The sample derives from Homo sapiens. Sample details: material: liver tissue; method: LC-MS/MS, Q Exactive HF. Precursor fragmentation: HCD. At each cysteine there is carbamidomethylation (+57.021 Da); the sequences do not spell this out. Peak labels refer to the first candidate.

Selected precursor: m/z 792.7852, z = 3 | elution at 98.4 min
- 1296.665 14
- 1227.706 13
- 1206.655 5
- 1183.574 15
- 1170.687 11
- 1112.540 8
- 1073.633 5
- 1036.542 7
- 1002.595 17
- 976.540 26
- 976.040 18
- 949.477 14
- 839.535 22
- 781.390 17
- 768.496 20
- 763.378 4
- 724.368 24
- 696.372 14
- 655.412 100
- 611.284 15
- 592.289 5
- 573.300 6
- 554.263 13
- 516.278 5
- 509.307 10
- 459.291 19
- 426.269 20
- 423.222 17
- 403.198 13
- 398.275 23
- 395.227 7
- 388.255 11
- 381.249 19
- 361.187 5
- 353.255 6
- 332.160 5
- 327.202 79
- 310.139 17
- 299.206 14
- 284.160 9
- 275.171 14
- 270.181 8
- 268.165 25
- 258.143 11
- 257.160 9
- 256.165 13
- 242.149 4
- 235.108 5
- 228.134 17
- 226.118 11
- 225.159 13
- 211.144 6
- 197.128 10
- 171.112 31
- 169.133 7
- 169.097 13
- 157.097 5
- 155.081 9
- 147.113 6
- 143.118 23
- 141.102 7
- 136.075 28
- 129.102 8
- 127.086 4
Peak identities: 147.11 y1 +K | 275.17 y2 +Q | 388.26 y3 +L | 459.29 y4 +A | 655.41 y6 +PV | 768.50 y7 +I | 839.54 y8 +A | 1002.60 y9 +Y | 1073.63 y10 +A | 1170.69 y11 +P | 1227.71 y12 +G | 976.04 y19++ | 171.11 b2 +AV | 270.18 b3 +V | 327.20 b4 +G | 426.27 b5 +V | 1036.54 b11 | 1206.66 b13 +IG | 129.10 y1-H2O | 257.16 y2-H2O | 258.14 y2-NH3 | 143.12 a2 | 299.21 a4 | 398.28 a5 | 127.09 GP-CO internal | 141.10 PA-CO internal | 155.08 GP internal | 157.10 VG internal | 169.10 PA internal | 169.13 VP-CO internal | 197.13 VP internal | 211.14 IP internal | 226.12 GPA internal | 228.13 GIG internal | 235.11 AY internal | 242.15 LQ internal | 256.17 VVG internal | 268.17 IGP internal | 310.14 PPD internal | 332.16 PAY internal | 381.25 AIPV internal | 403.20 PAYA internal | 423.22 PPDI internal | 509.31 PVALQ internal | 516.28 PAYAI internal | 554.26 PPDIM internal | 611.28 PPDIMG internal | 136.08 imm Y | 976.54 y19++ 13C
Proposed peptide: AVVGVPPDIMGIGPAYAIPVALQK - very high, 99%
Modifications: none
Molecular formula: C111H182N26O29S
Monoisotopic mass: 2375.3287 Da
Mass error: +2.1 ppm
Organism: Homo sapiens
Precursor neutral mass: 2375.334 Da
Order not shown by the fragments: A1-V2, P6-G11, P19-V20